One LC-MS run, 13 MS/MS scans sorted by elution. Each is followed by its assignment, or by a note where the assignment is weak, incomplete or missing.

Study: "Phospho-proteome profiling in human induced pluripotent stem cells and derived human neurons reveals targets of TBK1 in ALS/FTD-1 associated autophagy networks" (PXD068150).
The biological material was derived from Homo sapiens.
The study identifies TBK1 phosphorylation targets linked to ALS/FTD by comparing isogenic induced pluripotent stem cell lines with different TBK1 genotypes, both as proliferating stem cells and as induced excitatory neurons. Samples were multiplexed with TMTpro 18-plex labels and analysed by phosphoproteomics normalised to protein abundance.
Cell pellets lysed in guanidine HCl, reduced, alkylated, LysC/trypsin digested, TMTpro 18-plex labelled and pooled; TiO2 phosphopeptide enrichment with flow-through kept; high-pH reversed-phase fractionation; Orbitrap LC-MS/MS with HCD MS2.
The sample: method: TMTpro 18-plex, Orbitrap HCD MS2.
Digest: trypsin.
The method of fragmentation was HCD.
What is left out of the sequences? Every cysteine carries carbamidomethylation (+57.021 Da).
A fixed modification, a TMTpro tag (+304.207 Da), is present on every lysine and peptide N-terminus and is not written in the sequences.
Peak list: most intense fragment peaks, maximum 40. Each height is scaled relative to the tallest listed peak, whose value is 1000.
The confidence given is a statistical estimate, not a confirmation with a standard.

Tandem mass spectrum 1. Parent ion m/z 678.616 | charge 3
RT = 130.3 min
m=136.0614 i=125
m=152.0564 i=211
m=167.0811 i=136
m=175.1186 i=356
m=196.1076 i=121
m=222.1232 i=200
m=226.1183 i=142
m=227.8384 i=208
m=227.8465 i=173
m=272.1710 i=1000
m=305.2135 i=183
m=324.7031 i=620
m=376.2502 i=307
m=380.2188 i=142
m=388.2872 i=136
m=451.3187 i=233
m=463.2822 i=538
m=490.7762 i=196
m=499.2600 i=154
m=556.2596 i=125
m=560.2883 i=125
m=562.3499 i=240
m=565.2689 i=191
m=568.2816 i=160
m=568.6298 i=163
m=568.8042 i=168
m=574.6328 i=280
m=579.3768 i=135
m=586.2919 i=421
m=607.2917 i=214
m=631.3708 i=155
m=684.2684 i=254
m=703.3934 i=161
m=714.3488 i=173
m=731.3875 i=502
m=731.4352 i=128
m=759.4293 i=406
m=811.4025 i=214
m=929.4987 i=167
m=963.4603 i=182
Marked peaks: 175.1186 (y1 +R), 272.1710 (y2 +P), 684.2684 (y6), 376.2502 (b1 +A), 463.2822 (b2 +S), 562.3499 (b3 +V), 499.2600 (y5-H3PO4), 586.2919 (y6-H3PO4), 714.3488 (y7-H3PO4), 811.4025 (y8-H3PO4), 631.3708 (b4-H3PO4), 759.4293 (b5-H3PO4), 226.1183 (PQ internal), 305.2135 (cleaved tag)
Match: ASVS(ph)QTS(ph)PQSASS(ph)PR 0.75; else ASVS(ph)QTS(ph)PQSAS(ph)SPR 0.15; else ASVS(ph)QT(ph)SPQSASS(ph)PR 0.05

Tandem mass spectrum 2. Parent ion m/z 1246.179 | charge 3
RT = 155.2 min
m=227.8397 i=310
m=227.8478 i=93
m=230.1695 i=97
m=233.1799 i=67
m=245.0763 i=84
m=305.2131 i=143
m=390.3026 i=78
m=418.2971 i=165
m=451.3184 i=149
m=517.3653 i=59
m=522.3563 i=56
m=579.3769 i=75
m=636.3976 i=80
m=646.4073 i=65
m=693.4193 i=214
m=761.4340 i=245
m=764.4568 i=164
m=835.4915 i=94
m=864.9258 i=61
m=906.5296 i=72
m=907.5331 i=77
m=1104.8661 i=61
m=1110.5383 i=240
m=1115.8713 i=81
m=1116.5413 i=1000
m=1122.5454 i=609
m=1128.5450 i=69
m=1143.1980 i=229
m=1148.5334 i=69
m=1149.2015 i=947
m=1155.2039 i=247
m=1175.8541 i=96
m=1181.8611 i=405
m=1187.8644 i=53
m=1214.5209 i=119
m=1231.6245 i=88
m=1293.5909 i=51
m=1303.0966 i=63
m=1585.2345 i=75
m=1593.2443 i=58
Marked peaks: 451.3184 (y1 +K), 522.3563 (y2 +A), 579.3769 (y3 +G), 636.3976 (y4 +G), 693.4193 (y5 +G), 764.4568 (y6 +A), 835.4915 (y7 +A), 906.5296 (y8 +A), 418.2971 (b1 +L), 517.3653 (b2 +V), 646.4073 (b3 +E), 761.4340 (b4 +D), 390.3026 (a1), 305.2131 (cleaved tag), 907.5331 (y8 13C)
Match: LVEDERS(ph)DREET(ph)ES(ph)S(ph)EGEEAAAGGGAK 0.75

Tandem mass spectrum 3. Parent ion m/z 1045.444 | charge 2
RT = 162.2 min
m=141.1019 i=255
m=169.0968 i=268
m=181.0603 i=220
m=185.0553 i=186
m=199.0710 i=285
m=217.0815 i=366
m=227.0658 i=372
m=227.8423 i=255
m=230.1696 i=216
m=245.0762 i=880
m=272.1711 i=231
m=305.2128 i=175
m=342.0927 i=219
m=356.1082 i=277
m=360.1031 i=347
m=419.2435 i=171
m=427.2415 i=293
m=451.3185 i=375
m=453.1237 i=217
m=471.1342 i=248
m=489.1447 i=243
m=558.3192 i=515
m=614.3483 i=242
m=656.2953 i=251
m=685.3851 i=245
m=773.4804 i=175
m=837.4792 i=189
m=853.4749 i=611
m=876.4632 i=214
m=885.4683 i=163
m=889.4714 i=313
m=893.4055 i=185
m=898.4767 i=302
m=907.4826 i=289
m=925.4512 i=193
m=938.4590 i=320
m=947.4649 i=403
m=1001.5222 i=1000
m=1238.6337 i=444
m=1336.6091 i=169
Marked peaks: 272.1711 (y2 +PR), 1001.5222 (y9), 1336.6091 (y12 +PGT(ph)), 1238.6337 (y12-H3PO4), 656.2953 (b3-H3PO4), 305.2128 (cleaved tag)
Match: S(ph)TT(ph)PGT(ph)PSTIETTPR 0.35; else ST(ph)T(ph)PGT(ph)PSTIETTPR 0.15; else S(ph)T(ph)TPGT(ph)PSTIETTPR 0.05

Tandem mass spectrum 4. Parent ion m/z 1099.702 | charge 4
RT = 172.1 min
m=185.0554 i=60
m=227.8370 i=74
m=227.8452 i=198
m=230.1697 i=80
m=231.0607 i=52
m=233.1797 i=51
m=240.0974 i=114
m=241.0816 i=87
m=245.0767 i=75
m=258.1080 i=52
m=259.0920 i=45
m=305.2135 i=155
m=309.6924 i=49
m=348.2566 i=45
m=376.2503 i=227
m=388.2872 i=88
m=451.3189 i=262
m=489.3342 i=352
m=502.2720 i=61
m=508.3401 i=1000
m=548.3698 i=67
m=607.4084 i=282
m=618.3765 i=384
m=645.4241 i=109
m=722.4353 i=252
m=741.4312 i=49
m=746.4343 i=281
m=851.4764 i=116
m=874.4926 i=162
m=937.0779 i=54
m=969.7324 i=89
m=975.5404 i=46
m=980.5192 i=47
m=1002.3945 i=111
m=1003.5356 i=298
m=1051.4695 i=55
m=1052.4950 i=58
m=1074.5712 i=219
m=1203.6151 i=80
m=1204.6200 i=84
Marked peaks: 451.3189 (y1 +K), 508.3401 (y2 +G), 607.4084 (y3 +V), 722.4353 (y4 +D), 851.4764 (y5 +E), 980.5192 (y6 +E), 376.2503 (b1 +A), 489.3342 (b2 +L), 618.3765 (b3 +E), 746.4343 (b4 +Q), 874.4926 (b5 +Q), 1003.5356 (b6 +E), 1074.5712 (b7 +A), 1203.6151 (b8 +E), 348.2566 (a1), 975.5404 (a6), 231.0607 (DD internal), 240.0974 (EQ-H2O internal), 241.0816 (EE-H2O internal), 245.0767 (DE internal), 258.1080 (EQ internal), 259.0920 (EE internal), 305.2135 (cleaved tag), 1204.6200 (b8 13C)
Match: ALEQQEAES(ph)DS(ph)S(ph)DTEEKDDDDDDEEDVGK 0.30; else ALEQQEAESDS(ph)S(ph)DT(ph)EEKDDDDDDEEDVGK 0.20; else ALEQQEAES(ph)DS(ph)SDT(ph)EEKDDDDDDEEDVGK 0.20; else ALEQQEAES(ph)DSS(ph)DT(ph)EEKDDDDDDEEDVGK 0.20

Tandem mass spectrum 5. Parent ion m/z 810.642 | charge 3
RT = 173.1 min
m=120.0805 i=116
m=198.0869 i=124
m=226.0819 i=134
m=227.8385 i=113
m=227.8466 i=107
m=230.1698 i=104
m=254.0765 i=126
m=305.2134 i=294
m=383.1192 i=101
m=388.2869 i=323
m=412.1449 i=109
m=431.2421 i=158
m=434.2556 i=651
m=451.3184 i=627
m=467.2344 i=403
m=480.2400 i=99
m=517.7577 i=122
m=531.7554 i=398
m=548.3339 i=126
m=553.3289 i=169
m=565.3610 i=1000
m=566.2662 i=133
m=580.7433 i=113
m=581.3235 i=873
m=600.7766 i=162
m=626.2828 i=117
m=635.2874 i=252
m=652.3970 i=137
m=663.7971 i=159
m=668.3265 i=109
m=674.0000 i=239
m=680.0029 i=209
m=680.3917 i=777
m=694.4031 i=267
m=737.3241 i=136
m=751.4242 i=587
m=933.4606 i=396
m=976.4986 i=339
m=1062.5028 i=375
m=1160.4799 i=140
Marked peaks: 451.3184 (y1 +K), 565.3610 (y2 +N), 694.4031 (y3 +E), 751.4242 (y4 +G), 434.2556 (b1 +E), 581.3235 (b2 +F), 680.3917 (b3 +V), 548.3339 (y2-NH3), 1160.4799 (b7-H3PO4), 553.3289 (a2), 652.3970 (a3), 120.0805 (imm. F), 305.2134 (cleaved tag)
Match: EFVS(ph)S(ph)DES(ph)S(ph)SGENK 0.35; else EFVS(ph)S(ph)DESS(ph)S(ph)GENK 0.35; else EFVS(ph)S(ph)DES(ph)SS(ph)GENK 0.25

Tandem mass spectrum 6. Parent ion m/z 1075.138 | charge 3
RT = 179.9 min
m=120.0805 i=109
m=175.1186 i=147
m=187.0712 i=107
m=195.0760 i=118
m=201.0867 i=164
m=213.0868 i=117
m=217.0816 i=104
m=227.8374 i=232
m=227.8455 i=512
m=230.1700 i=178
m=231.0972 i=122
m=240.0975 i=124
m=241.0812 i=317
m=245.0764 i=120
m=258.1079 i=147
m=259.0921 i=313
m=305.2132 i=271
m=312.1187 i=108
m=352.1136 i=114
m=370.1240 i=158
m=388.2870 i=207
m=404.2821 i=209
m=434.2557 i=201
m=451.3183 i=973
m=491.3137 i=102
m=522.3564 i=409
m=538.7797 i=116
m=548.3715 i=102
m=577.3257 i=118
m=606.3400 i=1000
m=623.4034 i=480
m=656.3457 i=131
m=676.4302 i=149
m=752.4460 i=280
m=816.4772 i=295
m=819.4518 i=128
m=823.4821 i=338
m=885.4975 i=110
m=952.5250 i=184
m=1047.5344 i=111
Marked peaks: 451.3183 (y1 +K), 522.3564 (y2 +A), 623.4034 (y3 +T), 752.4460 (y4 +E), 823.4821 (y5 +A), 952.5250 (y6 +E), 404.2821 (b1 +V), 491.3137 (b2 +S), 606.3400 (b3 +D), 816.4772 (b5 +PI), 885.4975 (b6-H3PO4), 201.0867 (EA internal), 213.0868 (DP internal), 217.0816 (ES internal), 231.0972 (ET internal), 241.0812 (EE-H2O internal), 259.0921 (EE internal), 305.2132 (cleaved tag)
Match: VSDPIS(ph)TS(ph)ESSEEEEEAEAETAK via the M+1 peak 0.15; else VSDPIS(ph)TSES(ph)SEEEEEAEAETAK via the M+1 peak 0.15; else VSDPIS(ph)TSESS(ph)EEEEEAEAETAK via the M+1 peak 0.15; else VSDPIS(ph)T(ph)SESSEEEEEAEAETAK via the M+1 peak 0.10

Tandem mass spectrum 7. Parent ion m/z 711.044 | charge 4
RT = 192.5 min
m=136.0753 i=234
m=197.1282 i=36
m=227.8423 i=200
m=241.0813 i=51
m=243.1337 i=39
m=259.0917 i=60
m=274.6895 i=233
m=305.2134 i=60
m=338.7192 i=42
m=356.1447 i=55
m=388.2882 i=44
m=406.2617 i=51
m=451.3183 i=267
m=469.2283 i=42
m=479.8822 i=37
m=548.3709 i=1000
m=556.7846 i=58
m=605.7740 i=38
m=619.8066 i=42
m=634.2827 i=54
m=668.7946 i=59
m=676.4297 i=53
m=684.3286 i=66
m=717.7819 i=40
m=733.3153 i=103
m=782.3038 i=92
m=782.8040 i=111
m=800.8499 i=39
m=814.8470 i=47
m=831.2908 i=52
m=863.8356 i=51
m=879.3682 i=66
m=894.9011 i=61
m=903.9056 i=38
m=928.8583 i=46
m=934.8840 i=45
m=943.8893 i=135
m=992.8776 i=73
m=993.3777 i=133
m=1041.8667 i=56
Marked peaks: 451.3183 (y1 +K), 548.3709 (y2 +P), 274.6895 (y2++), 406.2617 (b1 +T), 831.2908 (b11-H3PO4++), 1041.8667 (b14-H3PO4++), 241.0813 (EE-H2O internal), 243.1337 (EI internal), 259.0917 (EE internal), 469.2283 (EEIP internal), 136.0753 (imm. Y), 305.2134 (cleaved tag)
Match: TAS(ph)ET(ph)RS(ph)EGS(ph)EYEEIPK 0.40; else TAS(ph)ETRS(ph)EGS(ph)EY(ph)EEIPK 0.05

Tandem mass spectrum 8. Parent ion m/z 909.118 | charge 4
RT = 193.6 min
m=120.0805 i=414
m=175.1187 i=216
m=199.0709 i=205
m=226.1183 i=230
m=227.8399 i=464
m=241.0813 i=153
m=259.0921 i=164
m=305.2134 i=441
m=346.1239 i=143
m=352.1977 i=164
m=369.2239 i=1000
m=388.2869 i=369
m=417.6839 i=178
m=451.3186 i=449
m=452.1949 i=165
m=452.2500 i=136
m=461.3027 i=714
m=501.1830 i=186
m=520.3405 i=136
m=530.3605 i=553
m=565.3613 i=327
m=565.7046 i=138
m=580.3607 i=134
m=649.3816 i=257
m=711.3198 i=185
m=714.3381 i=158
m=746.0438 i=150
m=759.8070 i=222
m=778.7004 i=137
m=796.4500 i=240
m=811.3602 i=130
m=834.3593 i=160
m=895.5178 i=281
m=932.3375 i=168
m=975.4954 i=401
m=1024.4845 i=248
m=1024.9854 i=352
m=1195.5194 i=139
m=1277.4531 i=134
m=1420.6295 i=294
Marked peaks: 175.1187 (y1 +R), 369.2239 (y3 +PP), 714.3381 (y6 +SEE), 452.2500 (b1 +M(ox)), 352.1977 (y3-NH3), 759.8070 (y13-H3PO4++), 1024.4845 (y15-H3PO4++), 932.3375 (b5-H3PO4), 1277.4531 (b8-H3PO4), 346.1239 (ESE internal), 305.2134 (cleaved tag), 1024.9854 (y15-H3PO4++ 13C)
Match: M(ox)S(ph)DS(ph)ESEELPKPQVS(ph)DS(ph)ESEEPPR 0.60; else M(ox)S(ph)DSES(ph)EELPKPQVS(ph)DS(ph)ESEEPPR 0.15

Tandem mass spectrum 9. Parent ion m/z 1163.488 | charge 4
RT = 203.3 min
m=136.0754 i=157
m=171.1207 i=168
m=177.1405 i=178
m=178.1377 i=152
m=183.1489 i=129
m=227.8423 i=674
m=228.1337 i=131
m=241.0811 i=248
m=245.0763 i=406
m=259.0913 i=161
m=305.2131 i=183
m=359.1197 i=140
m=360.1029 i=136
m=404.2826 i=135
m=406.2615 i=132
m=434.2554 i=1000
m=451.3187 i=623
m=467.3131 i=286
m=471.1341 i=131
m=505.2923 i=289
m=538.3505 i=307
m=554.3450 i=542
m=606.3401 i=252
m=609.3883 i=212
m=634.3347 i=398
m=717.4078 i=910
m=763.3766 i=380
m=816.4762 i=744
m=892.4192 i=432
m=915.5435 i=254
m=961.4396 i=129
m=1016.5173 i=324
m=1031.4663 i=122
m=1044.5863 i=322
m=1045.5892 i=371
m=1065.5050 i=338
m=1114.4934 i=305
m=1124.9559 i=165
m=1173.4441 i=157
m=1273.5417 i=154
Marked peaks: 451.3187 (y1 +K), 538.3505 (y2 +S), 609.3883 (y3 +A), 434.2554 (b1 +E), 1124.9559 (y18-H2O++), 406.2615 (a1), 360.1029 (DDE internal), 136.0754 (imm. Y), 305.2131 (cleaved tag)
Match: EYQANDS(ph)DSDGPILYTDDEDEDEDEDGSGES(ph)ALASK via the M+1 peak 0.15; else EYQANDSDS(ph)DGPILYTDDEDEDEDEDGSGES(ph)ALASK via the M+1 peak 0.10; else EYQANDSDSDGPILYTDDEDEDEDEDGS(ph)GES(ph)ALASK via the M+1 peak 0.05; else EY(ph)QANDSDSDGPILYTDDEDEDEDEDGSGES(ph)ALASK via the M+1 peak 0.05

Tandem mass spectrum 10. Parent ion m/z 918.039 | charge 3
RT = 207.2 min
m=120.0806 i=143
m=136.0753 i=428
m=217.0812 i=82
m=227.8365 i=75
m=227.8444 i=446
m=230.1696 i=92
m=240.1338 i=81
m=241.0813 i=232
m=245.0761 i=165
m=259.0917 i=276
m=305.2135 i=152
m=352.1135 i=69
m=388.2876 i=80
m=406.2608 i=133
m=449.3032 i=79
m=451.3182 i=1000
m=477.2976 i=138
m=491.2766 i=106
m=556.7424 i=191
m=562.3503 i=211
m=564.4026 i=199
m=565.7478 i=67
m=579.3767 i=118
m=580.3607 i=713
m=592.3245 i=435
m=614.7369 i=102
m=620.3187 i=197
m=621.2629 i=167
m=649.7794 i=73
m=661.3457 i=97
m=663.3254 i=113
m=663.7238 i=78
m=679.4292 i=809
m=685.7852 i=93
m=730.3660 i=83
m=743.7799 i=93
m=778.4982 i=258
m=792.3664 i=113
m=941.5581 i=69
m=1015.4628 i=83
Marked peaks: 451.3182 (y1 +K), 580.3607 (y2 +E), 679.4292 (y3 +V), 778.4982 (y4 +V), 941.5581 (y5 +Y), 406.2608 (b1 +T), 477.2976 (b2 +A), 592.3245 (b3 +D), 562.3503 (y2-H2O), 661.3457 (b4-H3PO4), 449.3032 (a2), 217.0812 (SE internal), 241.0813 (EE-H2O internal), 245.0761 (ED internal), 259.0917 (EE internal), 136.0753 (imm. Y), 305.2135 (cleaved tag)
Match: TADS(ph)S(ph)S(ph)SEDEEEYVVEK 0.35; else TADS(ph)S(ph)SS(ph)EDEEEYVVEK 0.25; else TADS(ph)SS(ph)S(ph)EDEEEYVVEK 0.20; else TADSS(ph)S(ph)S(ph)EDEEEYVVEK 0.15

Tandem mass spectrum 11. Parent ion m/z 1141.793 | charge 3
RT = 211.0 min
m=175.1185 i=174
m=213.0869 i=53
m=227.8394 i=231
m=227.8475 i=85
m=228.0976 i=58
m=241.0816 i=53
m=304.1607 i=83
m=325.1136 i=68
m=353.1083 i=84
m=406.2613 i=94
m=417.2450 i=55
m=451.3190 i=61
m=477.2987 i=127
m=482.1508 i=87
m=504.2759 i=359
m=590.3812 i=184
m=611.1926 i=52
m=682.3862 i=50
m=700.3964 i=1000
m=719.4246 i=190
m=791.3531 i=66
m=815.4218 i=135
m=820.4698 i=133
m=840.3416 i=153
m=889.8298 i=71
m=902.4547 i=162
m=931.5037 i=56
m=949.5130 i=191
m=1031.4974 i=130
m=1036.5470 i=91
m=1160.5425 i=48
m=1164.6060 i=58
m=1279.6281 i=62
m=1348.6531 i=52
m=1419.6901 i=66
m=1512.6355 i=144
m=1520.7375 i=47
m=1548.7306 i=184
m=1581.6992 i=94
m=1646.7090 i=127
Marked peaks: 175.1185 (y1 +R), 304.1607 (y2 +E), 417.2450 (y3 +L), 504.2759 (y4 +S), 700.3964 (y6 +PV), 815.4218 (y7 +D), 902.4547 (y8 +S), 1031.4974 (y9 +E), 1160.5425 (y10 +E), 406.2613 (b1 +T), 477.2987 (b2 +A), 590.3812 (b3 +L), 719.4246 (b4 +E), 820.4698 (b5 +T), 949.5130 (b6 +E), 1036.5470 (b7 +S), 1164.6060 (b8 +Q), 1279.6281 (b9 +D), 1646.7090 (b12 +S(ph)AE), 682.3862 (y6-H2O), 840.3416 (y15-H3PO4++), 931.5037 (b6-H2O), 1348.6531 (b10-H3PO4), 1419.6901 (b11-H3PO4), 1548.7306 (b12-H3PO4), 213.0869 (DP internal)
Match: TALETESQDS(ph)AEPS(ph)GS(ph)EEESDPVSLER 0.98

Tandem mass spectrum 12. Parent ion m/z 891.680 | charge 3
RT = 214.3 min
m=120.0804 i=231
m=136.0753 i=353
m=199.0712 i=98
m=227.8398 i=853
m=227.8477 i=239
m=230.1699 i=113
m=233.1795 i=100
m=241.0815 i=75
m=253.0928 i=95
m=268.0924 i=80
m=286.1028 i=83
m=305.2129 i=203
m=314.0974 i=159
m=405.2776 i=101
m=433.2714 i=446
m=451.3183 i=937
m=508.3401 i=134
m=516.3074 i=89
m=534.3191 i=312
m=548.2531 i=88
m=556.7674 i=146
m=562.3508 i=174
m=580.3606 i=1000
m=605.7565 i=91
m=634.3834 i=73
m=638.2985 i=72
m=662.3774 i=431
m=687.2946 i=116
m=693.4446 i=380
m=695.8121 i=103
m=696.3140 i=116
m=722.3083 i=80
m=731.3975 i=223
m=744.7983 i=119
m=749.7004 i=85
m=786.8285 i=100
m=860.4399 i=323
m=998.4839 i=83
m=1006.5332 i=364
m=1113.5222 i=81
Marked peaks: 451.3183 (y1 +K), 580.3606 (y2 +E), 693.4446 (y3 +L), 433.2714 (b1 +Q), 534.3191 (b2 +T), 662.3774 (b3 +Q), 562.3508 (y2-H2O), 1006.5332 (y6-H3PO4), 516.3074 (b2-H2O), 731.3975 (b4-H3PO4), 860.4399 (b5-H3PO4), 405.2776 (a1), 634.3834 (a3), 136.0753 (imm. Y), 305.2129 (cleaved tag)
Match: QTQS(ph)ES(ph)S(ph)NYDS(ph)ELEK 0.70; else QTQS(ph)ES(ph)SNY(ph)DS(ph)ELEK 0.10; else QTQS(ph)ESS(ph)NY(ph)DS(ph)ELEK 0.10

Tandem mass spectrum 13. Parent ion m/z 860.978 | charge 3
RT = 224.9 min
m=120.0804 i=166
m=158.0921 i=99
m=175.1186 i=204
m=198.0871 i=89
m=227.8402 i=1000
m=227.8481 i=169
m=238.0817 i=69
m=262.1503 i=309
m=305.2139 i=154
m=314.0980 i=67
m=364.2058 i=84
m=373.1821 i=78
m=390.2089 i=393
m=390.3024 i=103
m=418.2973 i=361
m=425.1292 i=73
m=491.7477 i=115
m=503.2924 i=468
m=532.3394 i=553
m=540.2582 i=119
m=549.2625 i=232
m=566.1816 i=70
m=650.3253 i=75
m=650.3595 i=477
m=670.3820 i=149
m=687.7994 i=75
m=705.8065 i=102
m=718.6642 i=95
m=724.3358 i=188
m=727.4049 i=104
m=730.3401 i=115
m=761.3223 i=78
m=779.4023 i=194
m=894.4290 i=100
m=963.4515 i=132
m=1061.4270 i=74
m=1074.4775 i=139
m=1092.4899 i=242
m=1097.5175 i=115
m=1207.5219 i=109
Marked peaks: 175.1186 (y1 +R), 262.1503 (y2 +S), 390.2089 (y3 +Q), 503.2924 (y4 +L), 650.3595 (y5 +F), 779.4023 (y6 +E), 894.4290 (y7 +D), 1061.4270 (y8 +S(ph)), 418.2973 (b1 +I), 532.3394 (b2 +N), 158.0921 (y1-NH3), 373.1821 (y3-NH3), 963.4515 (y8-H3PO4), 1092.4899 (y9-H3PO4), 1207.5219 (y10-H3PO4), 390.3024 (a1), 120.0804 (imm. F), 305.2139 (cleaved tag)
Match: INS(ph)S(ph)GES(ph)GDES(ph)DEFLQSR 0.90